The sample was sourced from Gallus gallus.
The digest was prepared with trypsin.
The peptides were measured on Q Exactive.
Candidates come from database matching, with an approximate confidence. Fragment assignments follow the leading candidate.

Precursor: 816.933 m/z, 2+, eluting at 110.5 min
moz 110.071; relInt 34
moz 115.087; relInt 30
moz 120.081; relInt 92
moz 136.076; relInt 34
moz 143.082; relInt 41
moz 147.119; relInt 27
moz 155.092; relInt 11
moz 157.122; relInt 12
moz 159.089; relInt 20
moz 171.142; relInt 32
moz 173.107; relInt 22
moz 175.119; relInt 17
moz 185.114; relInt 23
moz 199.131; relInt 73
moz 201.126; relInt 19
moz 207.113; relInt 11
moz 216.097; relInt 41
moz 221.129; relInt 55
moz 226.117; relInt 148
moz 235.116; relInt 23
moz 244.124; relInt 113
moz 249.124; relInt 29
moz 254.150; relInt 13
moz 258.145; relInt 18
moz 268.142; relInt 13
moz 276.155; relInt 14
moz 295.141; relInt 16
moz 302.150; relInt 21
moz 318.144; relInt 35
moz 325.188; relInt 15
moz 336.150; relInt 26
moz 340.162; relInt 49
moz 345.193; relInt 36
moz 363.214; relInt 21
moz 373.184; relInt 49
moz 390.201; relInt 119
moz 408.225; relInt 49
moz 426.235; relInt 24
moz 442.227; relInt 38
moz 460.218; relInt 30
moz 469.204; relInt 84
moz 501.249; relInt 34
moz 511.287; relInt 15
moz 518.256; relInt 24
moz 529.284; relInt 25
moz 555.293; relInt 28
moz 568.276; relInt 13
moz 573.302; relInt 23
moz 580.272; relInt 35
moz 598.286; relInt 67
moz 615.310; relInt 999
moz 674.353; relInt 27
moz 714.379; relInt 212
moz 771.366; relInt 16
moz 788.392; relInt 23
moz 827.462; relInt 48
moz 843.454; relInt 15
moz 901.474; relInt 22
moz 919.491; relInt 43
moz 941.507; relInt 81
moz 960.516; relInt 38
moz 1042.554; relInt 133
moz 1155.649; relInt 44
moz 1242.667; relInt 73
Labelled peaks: [(276.16, "y2"), (390.20, "y3"), (518.26, "y4"), (615.31, "y5"), (714.38, "y6"), (827.46, "y7"), (941.51, "y8"), (1042.55, "y9"), (1155.65, "y10"), (1242.67, "y11"), (143.08, "b2"), (919.49, "b9"), (258.15, "y2-H2O"), (598.29, "y5-NH3"), (226.12, "b3-H2O"), (373.18, "b4-H2O"), (460.22, "b5-H2O"), (573.30, "b6-H2O"), (674.35, "b7-H2O"), (788.39, "b8-H2O"), (901.47, "b9-H2O"), (115.09, "a2"), (216.10, "int(TN)"), (221.13, "int(TF-CO)"), (249.12, "int(TF)"), (325.19, "int(VPQ)"), (340.16, "int(PQN)"), (469.20, "int(PQNE)"), (120.08, "immonium F")]
Interpretation: AATFSLTNIVPQNEK, probability 0.99
Elemental formula: C72H117N19O24
Matched intensity: 73%
Bonds covered: 11 of 14
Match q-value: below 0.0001
Protein: Endonuclease domain containing 1 (K123, A0A8V0XPK6)
Location: 170-184